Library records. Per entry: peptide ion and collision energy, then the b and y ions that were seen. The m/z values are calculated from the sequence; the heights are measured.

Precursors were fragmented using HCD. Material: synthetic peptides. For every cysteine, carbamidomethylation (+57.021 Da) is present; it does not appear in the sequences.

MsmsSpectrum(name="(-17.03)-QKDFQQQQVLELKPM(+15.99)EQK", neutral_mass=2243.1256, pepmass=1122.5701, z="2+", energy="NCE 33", mass_to_charge=[147.113, 240.134, 275.171, 355.161, 404.214, 502.230, 551.249, 557.270, 630.288, 648.302, 758.347, 776.397, 886.405, 889.481, 945.493, 985.488, 1014.464, 1018.524, 1113.532, 1131.608, 1226.616, 1230.676, 1355.659, 1358.735, 1468.743, 1486.793, 1596.838, 1614.852], rel_int=[20, 100, 90, 150, 80, 170, 50, 20, 270, 999, 160, 240, 130, 130, 20, 40, 130, 110, 170, 170, 70, 100, 90, 70, 90, 50, 70, 50], label=["y1", "b2", "y2", "b3", "y3", "b4", "y4", "b9 2+", "b5", "y5", "b6", "y6", "b7", "y7", "y15 2+", "b16 2+", "b8", "y8", "b9", "y9", "b10", "y10", "b11", "y11", "b12", "y12", "b13", "y13"])

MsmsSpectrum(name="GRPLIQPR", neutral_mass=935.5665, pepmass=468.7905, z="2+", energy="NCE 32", mass_to_charge=[175.119, 214.130, 272.172, 333.208, 362.229, 400.230, 513.314, 537.351, 626.398, 665.409, 723.451], rel_int=[130, 350, 60, 30, 230, 40, 110, 100, 80, 200, 999], label=["y1", "b2", "y2", "b6 2+", "y6 2+", "y3", "y4", "b5", "y5", "b6", "y6"])

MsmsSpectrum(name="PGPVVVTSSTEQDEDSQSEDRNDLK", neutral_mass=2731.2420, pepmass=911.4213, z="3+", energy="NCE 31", mass_to_charge=[147.113, 155.081, 252.134, 260.197, 351.203, 450.271, 549.340, 596.284, 645.368, 653.797, 718.318, 760.395, 839.861, 904.382, 954.906, 976.469, 998.422, 1041.938, 1092.462, 1104.528, 1141.996, 1191.560, 1241.065, 1306.587, 1318.102, 1435.630, 1550.656], rel_int=[270, 400, 220, 639, 999, 699, 330, 140, 310, 60, 70, 90, 70, 80, 90, 230, 180, 430, 679, 110, 699, 909, 60, 160, 120, 150, 150], label=["y1", "b2", "b3", "y2", "b4", "b5", "b6", "y10 2+", "y5", "y11 2+", "y12 2+", "y6", "y14 2+", "y15 2+", "y16 2+", "y8", "y17 2+", "y18 2+", "y19 2+", "y9", "y20 2+", "y10", "y22 2+", "y11", "y24 2+", "y12", "y13"])

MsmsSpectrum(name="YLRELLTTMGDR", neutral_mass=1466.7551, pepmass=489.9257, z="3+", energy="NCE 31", mass_to_charge=[175.119, 217.132, 239.608, 277.155, 281.653, 290.131, 338.195, 340.655, 347.167, 394.737, 433.256, 445.261, 478.208, 495.785, 562.298, 579.255, 596.311, 652.853, 675.382, 680.303, 788.466, 793.387, 889.514, 990.562], rel_int=[300, 20, 70, 30, 30, 80, 80, 40, 949, 20, 70, 100, 949, 10, 170, 999, 110, 80, 789, 699, 529, 40, 130, 70], label=["y1", "b3 2+", "y4 2+", "b2", "b4 2+", "y5 2+", "b5 2+", "y6 2+", "y3", "b6 2+", "b3", "b7 2+", "y4", "b8 2+", "b4", "y5", "y10 2+", "y11 2+", "b5", "y6", "b6", "y7", "b7", "b8"])

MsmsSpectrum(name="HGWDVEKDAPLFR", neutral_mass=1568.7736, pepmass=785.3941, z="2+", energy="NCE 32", mass_to_charge=[175.119, 195.088, 322.187, 381.167, 496.194, 532.324, 568.262, 595.262, 603.361, 716.865, 718.388, 724.305, 846.483, 852.400, 967.427, 975.526, 1074.594, 1189.621, 1375.700, 1432.722], rel_int=[300, 989, 60, 340, 420, 210, 80, 170, 999, 70, 310, 130, 220, 60, 90, 250, 140, 170, 60, 50], label=["y1", "b2", "y2", "b3", "b4", "y4", "b10 2+", "b5", "y5", "y12 2+", "y6", "b6", "y7", "b7", "b8", "y8", "y9", "y10", "y11", "y12"])

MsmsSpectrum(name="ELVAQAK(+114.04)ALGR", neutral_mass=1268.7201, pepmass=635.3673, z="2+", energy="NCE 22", mass_to_charge=[175.119, 232.140, 243.134, 342.202, 345.224, 413.239, 416.262, 429.251, 464.770, 514.304, 541.298, 548.311, 570.846, 612.335, 658.399, 729.437, 854.473, 857.495, 925.510, 928.532, 1027.601, 1038.594, 1095.616], rel_int=[180, 519, 529, 360, 180, 150, 370, 70, 390, 639, 170, 40, 90, 180, 390, 719, 160, 599, 100, 999, 290, 260, 60], label=["y1", "y2", "b2", "b3", "y3", "b4", "y4", "y7 2+", "y8 2+", "y9 2+", "b5", "b10 2+", "y10 2+", "b6", "y5", "y6", "b7", "y7", "b8", "y8", "y9", "b9", "b10"])

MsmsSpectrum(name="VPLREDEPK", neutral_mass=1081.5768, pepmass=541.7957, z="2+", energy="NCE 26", mass_to_charge=[147.113, 197.128, 244.166, 373.208, 420.217, 468.743, 488.235, 492.261, 595.356, 710.383, 839.426, 886.463, 936.479, 983.516], rel_int=[50, 20, 869, 110, 20, 50, 60, 420, 60, 360, 999, 30, 20, 40], label=["y1", "b2", "y2", "y3", "b7 2+", "b8 2+", "y4", "y8 2+", "b5", "b6", "b7", "y7", "b8", "y8"])

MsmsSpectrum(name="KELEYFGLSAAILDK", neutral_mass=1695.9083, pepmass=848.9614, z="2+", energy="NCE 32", mass_to_charge=[147.113, 258.145, 262.140, 359.211, 371.229, 375.224, 488.308, 500.271, 534.274, 559.345, 569.793, 605.311, 630.382, 663.335, 717.414, 718.395, 810.403, 830.498, 867.425, 887.520, 980.509, 1034.588, 1067.541, 1138.578, 1197.651, 1209.615, 1322.699, 1326.694, 1435.783, 1439.778, 1550.810, 1568.821], rel_int=[434, 383, 837, 30, 333, 948, 424, 343, 61, 293, 20, 91, 232, 293, 484, 111, 313, 192, 111, 999, 283, 979, 131, 212, 747, 635, 343, 393, 71, 363, 131, 172], label=["y1", "b2", "y2", "y7 2+", "b3", "y3", "y4", "b4", "b9 2+", "y5", "b10 2+", "b11 2+", "y6", "b5", "y7", "b13 2+", "b6", "y8", "b7", "y9", "b8", "y10", "b9", "b10", "y11", "b11", "b12", "y12", "b13", "y13", "b14", "y14"])

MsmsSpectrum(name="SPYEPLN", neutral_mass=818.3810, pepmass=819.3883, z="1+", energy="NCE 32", mass_to_charge=[133.061, 185.092, 246.145, 343.198, 348.155, 472.240, 477.198, 574.251, 687.335], rel_int=[80, 180, 200, 999, 390, 60, 539, 40, 50], label=["y1", "b2", "y2", "y3", "b3", "y4", "b4", "b5", "b6"])